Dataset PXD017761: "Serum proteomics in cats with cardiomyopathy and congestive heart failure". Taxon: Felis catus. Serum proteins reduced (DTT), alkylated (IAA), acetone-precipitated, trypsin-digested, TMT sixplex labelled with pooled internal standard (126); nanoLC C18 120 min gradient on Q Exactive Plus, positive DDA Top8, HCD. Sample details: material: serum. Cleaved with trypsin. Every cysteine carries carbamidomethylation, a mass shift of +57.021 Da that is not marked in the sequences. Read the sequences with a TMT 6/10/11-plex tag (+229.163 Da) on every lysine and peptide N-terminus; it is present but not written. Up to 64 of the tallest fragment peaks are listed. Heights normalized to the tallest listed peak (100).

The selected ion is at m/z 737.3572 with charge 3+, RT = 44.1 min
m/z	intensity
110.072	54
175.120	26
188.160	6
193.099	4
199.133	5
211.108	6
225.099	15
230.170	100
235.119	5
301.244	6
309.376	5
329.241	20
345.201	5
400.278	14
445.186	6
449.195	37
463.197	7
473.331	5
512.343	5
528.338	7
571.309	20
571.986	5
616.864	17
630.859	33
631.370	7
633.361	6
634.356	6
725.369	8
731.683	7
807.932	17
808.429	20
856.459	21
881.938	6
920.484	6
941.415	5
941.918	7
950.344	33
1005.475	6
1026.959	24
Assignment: VAQCSQKPCEDNCR
Certainty: highly likely
Monoisotopic mass: 2209.0444 Da
Mass error: +2.4 ppm
Backbone bonds with an ion: 6 of 13
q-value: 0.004
From protein: von Willebrand factor (VWF, A0ABI7ZWC1)
Location: 2536-2549
Protein's organism: Felis catus
Neutral mass: 2209.050 Da
Stretches of unproven order: C4-K7, P8-D11, N12-C13
Annotation:
175.120	y1
225.099	y3^2+
230.170	intact tag
301.244	a1
329.241	b1
400.278	b2
449.195	y3
528.338	b3
630.859	b7^2+
731.683	parent-NH3^3+
941.415	y13^2+
941.918	y13^2+ isotope
950.344	y7